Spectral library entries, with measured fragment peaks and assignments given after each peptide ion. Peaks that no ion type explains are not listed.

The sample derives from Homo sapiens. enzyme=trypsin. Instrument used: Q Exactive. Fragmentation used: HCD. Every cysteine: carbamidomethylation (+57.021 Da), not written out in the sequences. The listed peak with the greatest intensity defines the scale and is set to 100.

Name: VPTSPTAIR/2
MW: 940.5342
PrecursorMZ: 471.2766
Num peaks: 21
181.097 15 PT-18 internal
185.129 10 AI internal
197.128 10 b2
199.108 16 PT internal
268.129 17 PTS-18 internal
270.145 5 PTA internal
271.174 4 y2-17
279.174 8 y5^2
286.139 4 PTS internal
288.203 5 y2
313.684 12 y6-18^2
359.241 5 y3
421.740 12 y8^2
460.289 10 y4
557.341 58 y5
626.366 6 y6-18
627.352 4 y6-17
644.373 76 y6
727.410 6 y7-18
745.420 100 y7
842.473 25 y8
Match confidence: very high, 99%

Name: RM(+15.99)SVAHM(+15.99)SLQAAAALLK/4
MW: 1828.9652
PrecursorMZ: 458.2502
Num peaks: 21
201.123 41 SL internal
214.118 26 AAA internal
256.166 29 AAL internal
260.197 41 y2
285.157 15 AAAA internal
327.202 14 AAAL internal
349.674 71 b6^2
373.280 20 y3
423.190 61 b7^2
444.318 32 y4
466.707 100 b8^2
497.284 21 b5-64
514.244 21 b9-18^2
515.356 50 y5
523.246 20 b9^2
561.281 43 b5
586.394 26 y6
587.278 22 b10^2
634.346 19 b6-64
657.431 20 y7
698.342 27 b6
Match confidence: very high, 99%

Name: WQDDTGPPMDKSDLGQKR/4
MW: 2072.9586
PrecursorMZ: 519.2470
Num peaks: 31
201.105 32 PM-28 internal
229.100 11 PM internal
244.129 15 DK internal
298.118 22 b2-17
301.192 19 y5^2
303.212 12 y2
315.148 8 b2
344.128 29 PMD internal
413.147 9 b3-17
431.271 9 y3
441.181 14 PPMD internal
457.907 14 y12^3
466.269 22 y8^2
488.294 53 y4
523.784 19 y9^2
589.302 27 y10^2
601.378 85 y5
628.824 8 y11-18^2
629.318 10 y11-17^2
637.829 92 y11^2
674.280 12 PMDKSD internal
686.355 35 y12^2
703.267 11 b6
714.865 13 y13^2
715.371 13 y13^2 iso1
716.405 36 y6
803.437 100 y7
931.531 42 y8
1046.557 61 y9
1177.598 25 y10
1274.651 23 y11
Match confidence: very high, 99%